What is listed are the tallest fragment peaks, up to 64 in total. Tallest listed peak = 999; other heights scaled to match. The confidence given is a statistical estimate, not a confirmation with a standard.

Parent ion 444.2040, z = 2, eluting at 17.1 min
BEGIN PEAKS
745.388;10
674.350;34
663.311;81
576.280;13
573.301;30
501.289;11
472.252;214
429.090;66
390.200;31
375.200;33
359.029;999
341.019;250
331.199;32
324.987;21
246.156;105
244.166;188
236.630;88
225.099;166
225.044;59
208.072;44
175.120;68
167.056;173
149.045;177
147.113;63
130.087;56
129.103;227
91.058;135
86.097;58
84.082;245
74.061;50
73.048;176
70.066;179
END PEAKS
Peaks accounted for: imm(K-NH3) 84.082, y1-H2O 129.103, y1-NH3 130.087, y1 147.113, b2 225.099, y3 390.200, y4 576.280, y5 663.311
Best hit: SHSWNEK
Confidence in the match: good, 90%
Not ruled out: none
Theoretical neutral mass: 886.3933 Da
Intensity explained: 22%
Bonds covered: 4 of 6
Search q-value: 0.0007
Protein: Exonuclease 1 (Exo1, Q9QZ11)
Species: Mus musculus
Precursor neutral mass: 886.393 Da
Probably co-isolated: KEKTPATTPEAR, 3+, precursor 443.58. Ions: y1 175.120, y2 246.156, y3 375.200, y4 472.252, y5 573.301, y6 674.350, y7 745.388

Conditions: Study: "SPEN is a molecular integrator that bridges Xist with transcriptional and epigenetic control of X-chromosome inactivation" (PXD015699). The sample is from Mus musculus. Sample conditions: material: nuclear extract; extract: GFP-trap immunoprecipitate. Cleavage enzyme: trypsin. Mass spectrometer: Q Exactive HF-X. Fragmentation method: HCD.